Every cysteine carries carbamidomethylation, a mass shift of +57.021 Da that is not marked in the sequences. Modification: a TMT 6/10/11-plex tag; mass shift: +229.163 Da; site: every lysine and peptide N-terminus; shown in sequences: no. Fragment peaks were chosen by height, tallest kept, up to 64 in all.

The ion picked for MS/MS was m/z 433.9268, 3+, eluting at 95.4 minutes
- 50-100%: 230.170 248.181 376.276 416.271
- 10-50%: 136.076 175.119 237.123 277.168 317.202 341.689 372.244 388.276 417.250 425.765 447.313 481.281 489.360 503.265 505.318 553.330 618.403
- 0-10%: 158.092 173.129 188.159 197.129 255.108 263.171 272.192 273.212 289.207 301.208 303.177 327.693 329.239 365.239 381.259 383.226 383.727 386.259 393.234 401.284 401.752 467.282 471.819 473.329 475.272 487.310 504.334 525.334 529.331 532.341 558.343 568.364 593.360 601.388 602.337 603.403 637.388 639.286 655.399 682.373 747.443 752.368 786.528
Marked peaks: 230.170 (cleaved tag); 277.168 (b3++); 289.207 (a1+); 317.202 (b1+); 341.689 (b4++); 376.276 (y1+); 388.276 (a2+); 416.271 (b2+); 487.310 (y2-H2O+); 505.318 (y2+); 525.334 (a3+); 553.330 (b3+); 618.403 (y3+); 682.373 (b4+); 747.443 (y4+)
Best hit: SVHELEK
Assignment confidence: high, 99%
Not ruled out: -
Mods: only the fixed ones
Calculated mass: 1298.7600 Da
Mass error: -1.1 ppm
Intensity explained: 46%
Cleavages seen: 6 of 6
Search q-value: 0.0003
Protein: Myosin-9 (MYH9, P35579)
Position in protein: 1519-1525
Observed mass: 1298.759 Da
Stretches of unproven order: none

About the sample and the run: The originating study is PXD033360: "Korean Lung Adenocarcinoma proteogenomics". The material is from Homo sapiens. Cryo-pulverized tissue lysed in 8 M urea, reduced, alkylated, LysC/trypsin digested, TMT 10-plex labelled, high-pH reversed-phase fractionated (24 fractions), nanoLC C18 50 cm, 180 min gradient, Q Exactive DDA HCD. Sample details: material: lung tissue; clinical group: never-smoker lung adenocarcinoma without EGFR or ALK alteration; extract: tryptic peptides, high-pH reversed-phase fraction, global proteome; fraction: 10. The peptides result from digestion with trypsin. Mass spectrometer: Q Exactive. Fragmentation method: HCD.